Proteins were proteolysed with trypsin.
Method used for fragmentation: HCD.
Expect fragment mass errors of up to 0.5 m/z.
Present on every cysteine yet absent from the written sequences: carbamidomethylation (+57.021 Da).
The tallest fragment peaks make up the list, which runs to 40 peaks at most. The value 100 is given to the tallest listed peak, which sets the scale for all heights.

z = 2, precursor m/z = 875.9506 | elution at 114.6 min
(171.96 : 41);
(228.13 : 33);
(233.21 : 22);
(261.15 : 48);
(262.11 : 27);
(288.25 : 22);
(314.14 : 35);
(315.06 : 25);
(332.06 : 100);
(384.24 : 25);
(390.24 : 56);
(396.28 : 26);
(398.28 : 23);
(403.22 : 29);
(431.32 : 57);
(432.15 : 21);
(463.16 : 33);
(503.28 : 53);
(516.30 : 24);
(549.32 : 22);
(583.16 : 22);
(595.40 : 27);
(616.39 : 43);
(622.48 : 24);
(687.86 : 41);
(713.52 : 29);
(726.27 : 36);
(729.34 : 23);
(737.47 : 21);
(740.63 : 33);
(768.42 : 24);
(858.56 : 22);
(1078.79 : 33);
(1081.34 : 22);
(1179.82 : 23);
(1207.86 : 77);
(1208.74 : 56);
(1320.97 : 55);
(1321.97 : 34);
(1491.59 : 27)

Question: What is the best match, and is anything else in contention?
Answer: MEAVLEDAYILINEK
How sure: high
Also possible: none close

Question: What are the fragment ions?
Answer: 332.06 b3, 1207.86 y10, 431.32 b4, 1208.74 y10 M+1, 390.24 y3, 1320.97 y11, 503.28 y4, 261.15 b2, 616.39 y5, 314.14 b3-H2O, 1321.97 y11 M+1, 1078.79 y9, 403.22 a4, 595.40 y10-H2O²⁺, 516.30 a5, 729.34 y6, 233.21 a2, 432.15 b4 M+1

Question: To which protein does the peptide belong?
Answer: Chaperonin GroEL (groEL, Q9RWQ9), residues 209 to 223.

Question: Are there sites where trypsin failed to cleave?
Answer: No missed cleavages.